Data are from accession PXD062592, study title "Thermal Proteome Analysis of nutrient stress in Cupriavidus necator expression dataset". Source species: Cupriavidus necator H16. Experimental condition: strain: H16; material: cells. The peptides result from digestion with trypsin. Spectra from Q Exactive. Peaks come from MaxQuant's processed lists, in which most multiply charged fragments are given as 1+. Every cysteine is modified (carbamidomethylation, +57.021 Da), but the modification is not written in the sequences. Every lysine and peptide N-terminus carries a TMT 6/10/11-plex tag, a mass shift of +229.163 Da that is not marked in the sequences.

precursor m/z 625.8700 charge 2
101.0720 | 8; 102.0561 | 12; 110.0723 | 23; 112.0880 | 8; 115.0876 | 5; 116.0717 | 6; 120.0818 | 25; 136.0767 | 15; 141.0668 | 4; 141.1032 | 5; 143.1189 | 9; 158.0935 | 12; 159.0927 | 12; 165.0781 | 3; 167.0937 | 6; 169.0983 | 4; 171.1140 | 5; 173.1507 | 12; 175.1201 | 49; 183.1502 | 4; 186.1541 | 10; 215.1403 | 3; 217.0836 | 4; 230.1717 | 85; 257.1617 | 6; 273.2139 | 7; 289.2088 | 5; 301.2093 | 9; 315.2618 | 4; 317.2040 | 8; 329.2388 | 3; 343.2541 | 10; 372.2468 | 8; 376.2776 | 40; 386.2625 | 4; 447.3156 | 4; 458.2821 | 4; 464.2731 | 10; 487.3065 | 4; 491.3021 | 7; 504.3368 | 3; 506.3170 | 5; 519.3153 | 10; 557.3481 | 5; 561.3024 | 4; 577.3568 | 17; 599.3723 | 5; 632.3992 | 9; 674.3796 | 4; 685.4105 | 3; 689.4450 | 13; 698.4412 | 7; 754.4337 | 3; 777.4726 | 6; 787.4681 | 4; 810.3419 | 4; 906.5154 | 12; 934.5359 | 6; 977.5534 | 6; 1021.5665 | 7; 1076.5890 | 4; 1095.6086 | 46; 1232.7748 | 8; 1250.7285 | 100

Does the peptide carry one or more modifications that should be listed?
No, there is none to report.

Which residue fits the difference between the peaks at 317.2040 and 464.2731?
For a gap of 147.0691, the match is phenylalanine (F), with residue mass 147.0684.

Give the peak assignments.
y1 +R = 175.1201, y5 = 561.3024, y6 +I = 674.3796, y7 +L = 787.4681, y8 +F = 934.5359, b1 +S = 317.2040, b2 +F = 464.2731, b3 +L = 577.3568, b5 +IS = 777.4726, b6 +E = 906.5154, b7 +A = 977.5534, y1-NH3 = 158.0935, y2-NH3 = 257.1617, a1 = 289.2088, precursor = 1250.7285, Imm-E = 102.0561, Imm-R-NH3 = 112.0880, Imm-F = 120.0818, intact tag = 230.1717

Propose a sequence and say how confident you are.
1. SFLISEAVR (confident, 99%)